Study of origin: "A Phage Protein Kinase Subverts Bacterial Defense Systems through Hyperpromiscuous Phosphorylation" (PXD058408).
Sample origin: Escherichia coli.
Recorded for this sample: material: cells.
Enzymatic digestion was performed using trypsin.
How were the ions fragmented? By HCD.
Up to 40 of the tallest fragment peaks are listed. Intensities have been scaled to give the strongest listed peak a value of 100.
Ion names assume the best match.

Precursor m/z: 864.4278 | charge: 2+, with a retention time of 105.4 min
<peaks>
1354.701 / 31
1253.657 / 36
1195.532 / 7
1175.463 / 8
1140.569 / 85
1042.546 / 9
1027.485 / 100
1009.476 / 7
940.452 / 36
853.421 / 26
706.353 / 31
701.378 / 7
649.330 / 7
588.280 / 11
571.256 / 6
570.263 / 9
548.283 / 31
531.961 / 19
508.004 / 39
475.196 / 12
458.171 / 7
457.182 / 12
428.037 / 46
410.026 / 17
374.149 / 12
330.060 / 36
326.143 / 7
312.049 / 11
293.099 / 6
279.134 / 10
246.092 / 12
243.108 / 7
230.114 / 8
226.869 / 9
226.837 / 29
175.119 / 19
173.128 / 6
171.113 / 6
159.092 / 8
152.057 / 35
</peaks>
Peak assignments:
* 175.12 = y1
* 230.11 = QT internal
* 243.11 = NQ internal
* 246.09 = b2
* 374.15 = b3
* 457.18 = b4-H2O
* 458.17 = b4-NH3
* 475.20 = b4
* 548.28 = y4
* 571.26 = b5-NH3
* 588.28 = b5
* 649.33 = y5
* 706.35 = y6
* 853.42 = y7
* 940.45 = y8
* 1009.48 = y9-H2O
* 1027.49 = y9
* 1140.57 = y10
* 1253.66 = y11
* 1354.70 = y12
Suggested sequence: MNQTLLSSFGTPFER
How sure: 99%
Mods: none
Molecular formula: C76H118N20O24S
Calculated monoisotopic mass: 1726.8349 Da
Intensity explained: 60%
Backbone bonds with an ion: 11 of 14
Protein: 3,4-dihydroxy-2-butanone 4-phosphate synthase (ribB, P0A7J1)
Order taken from the database: M1-N2, P12-E14